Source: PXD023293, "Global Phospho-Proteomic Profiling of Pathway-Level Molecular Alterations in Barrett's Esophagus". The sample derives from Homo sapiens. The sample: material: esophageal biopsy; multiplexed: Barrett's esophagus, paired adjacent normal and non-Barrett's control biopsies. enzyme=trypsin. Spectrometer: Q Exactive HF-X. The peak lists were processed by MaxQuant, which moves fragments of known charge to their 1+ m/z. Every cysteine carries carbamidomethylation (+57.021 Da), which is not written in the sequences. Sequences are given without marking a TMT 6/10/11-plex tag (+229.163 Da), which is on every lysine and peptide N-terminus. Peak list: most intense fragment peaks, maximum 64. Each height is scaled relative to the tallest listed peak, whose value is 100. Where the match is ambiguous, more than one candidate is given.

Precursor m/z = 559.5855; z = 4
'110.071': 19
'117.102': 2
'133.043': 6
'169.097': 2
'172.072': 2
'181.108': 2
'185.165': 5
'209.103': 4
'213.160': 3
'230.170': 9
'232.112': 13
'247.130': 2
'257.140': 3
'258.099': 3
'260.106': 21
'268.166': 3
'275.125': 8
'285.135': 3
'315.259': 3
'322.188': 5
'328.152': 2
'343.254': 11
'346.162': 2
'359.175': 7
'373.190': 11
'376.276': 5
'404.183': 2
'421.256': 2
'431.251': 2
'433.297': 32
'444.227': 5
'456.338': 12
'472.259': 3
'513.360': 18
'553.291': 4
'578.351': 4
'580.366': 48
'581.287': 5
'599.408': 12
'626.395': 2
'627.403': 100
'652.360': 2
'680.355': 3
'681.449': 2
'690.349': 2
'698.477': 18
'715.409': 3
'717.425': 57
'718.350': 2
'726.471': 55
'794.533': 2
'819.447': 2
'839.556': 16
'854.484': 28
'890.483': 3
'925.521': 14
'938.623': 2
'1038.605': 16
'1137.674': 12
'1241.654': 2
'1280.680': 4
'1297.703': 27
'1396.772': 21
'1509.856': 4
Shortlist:
1. LLGNVLVCVLAHHFGK (high)
Bonds covered: 15 of 15 | Source protein: Hemoglobin subunit beta (HBB, P68871) | Protein positions: 106-121 | Measured neutral mass: 2234.313 Da
Explained peaks:
- 627.403: b4+
- 717.425: y4+
- 726.471: b5+
- 580.366: y3+
- 433.297: y2+
- 854.484: y5+
- 1297.703: y9+
- 260.106: int VC
- 1396.772: y10+
- 110.071: immonium H
- 513.360: b3+
- 698.477: a5+
- 839.556: b6+
- 1038.605: y7+
- 925.521: y6+
- 232.112: int VC-CO
- 1137.674: y8+
- 456.338: b2+
- 599.408: a4+
- 343.254: b1+
- 373.190: int LVC
- 230.170: whole tag
- 275.125: int HH
- 359.175: int VCV
- 133.043: immonium C(cam)
- 322.188: int LAH
- 185.165: int VL-CO
- 376.276: y1+
- 444.227: int CVLA
- 1509.856: y11+
- 1280.680: y9-NH3+
- 209.103: int AH
- 315.259: a1+
- 285.135: int HF
- 213.160: int VL
- 472.259: int VLVC
- 257.140: int HF-CO
- 172.072: int GN
- 346.162: int AHH
- 938.623: b7+
- 247.130: int HH-CO
- 181.108: int AH-CO
- 421.256: int VLAH